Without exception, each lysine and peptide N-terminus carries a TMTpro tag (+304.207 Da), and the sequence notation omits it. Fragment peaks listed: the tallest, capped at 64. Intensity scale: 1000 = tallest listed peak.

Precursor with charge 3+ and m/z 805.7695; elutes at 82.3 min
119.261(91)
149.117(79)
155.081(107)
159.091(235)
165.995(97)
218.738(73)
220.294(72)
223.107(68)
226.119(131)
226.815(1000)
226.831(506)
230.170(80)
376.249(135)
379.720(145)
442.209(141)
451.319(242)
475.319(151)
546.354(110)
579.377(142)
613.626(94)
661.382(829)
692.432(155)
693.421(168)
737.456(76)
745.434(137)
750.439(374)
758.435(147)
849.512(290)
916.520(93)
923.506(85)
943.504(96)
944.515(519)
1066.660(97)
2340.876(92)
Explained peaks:
PG internal	155.081
imm. W	159.091
PGA internal	226.119
b1	376.249
y1	451.319
b2	475.319
b3	546.354
y2	579.377
b4	661.382
y3	693.421
y4	750.439
b5	758.435
y5	849.512
a6	916.520
b6	944.515
Call: AVADPWPGAFSYVGNQK
Certainty: near certain
Alternatives: none
Mods: only the fixed ones | Chemical formula: C100[13C]14H169N23[15N]4O30 | Precursor error: -0.5 ppm | Matched intensity: 54% | Bond coverage: 11 of 16 | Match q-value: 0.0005 | Observed mass: 2414.287 Da

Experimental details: Protease for the digest: trypsin. Which instrument? Orbitrap Fusion Lumos.